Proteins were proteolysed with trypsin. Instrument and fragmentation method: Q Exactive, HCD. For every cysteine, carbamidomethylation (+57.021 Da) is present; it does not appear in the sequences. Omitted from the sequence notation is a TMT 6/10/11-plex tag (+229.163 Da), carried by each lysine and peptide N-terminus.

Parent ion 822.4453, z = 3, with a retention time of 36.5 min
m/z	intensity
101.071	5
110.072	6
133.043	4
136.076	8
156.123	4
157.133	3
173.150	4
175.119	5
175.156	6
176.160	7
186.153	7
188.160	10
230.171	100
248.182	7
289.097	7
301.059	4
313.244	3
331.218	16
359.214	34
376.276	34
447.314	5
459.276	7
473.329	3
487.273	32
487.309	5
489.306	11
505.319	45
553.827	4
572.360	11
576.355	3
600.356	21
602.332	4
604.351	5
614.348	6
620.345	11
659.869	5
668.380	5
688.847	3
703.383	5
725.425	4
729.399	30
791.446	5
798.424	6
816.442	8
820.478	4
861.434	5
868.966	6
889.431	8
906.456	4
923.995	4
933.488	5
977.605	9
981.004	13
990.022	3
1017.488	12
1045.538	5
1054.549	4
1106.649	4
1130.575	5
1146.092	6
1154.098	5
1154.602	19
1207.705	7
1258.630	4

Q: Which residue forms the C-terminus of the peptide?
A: K, lysine.

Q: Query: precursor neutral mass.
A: 2464.314 Da, found by subtracting 1.00728 from the m/z and multiplying the difference by 3.

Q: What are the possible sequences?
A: EQLECQLQTEKDEK
ID confidence: 0.99
Lower-ranked matches: none close

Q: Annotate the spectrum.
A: y1 (376.276); y2 (505.319); y3 (620.345); y4 (977.605); y4++ (489.306); y5 (1106.649); y5++ (553.827); y6 (1207.705); y6++ (604.351); y7++ (668.380); y10++ (868.966); y11++ (933.488); y12++ (990.022); b1 (359.214); b2 (487.273); b3 (600.356); b4 (729.399); b5 (889.431); b6 (1017.488); b7 (1130.575); b8 (1258.630); b12++ (981.004); b13++ (1045.538); y2-H2O (487.309); y3-H2O (602.332); y7-NH3++ (659.869); a1 (331.218); a2 (459.276); a3 (572.360); a5 (861.434); parent-H2O+++ (816.442); internal CQ (289.097); internal TEKD (703.383); Imm-Q (101.071); Imm-C(cam) (133.043); whole tag (230.171)

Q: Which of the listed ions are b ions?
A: b1, b2, b3, b4, b5, b6, b7, b8, b12 and b13.

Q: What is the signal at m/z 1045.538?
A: The peak at m/z 1045.538 belongs to b13++, i.e. the first 13 residues (EQLECQLQTEKDE), charge 2+.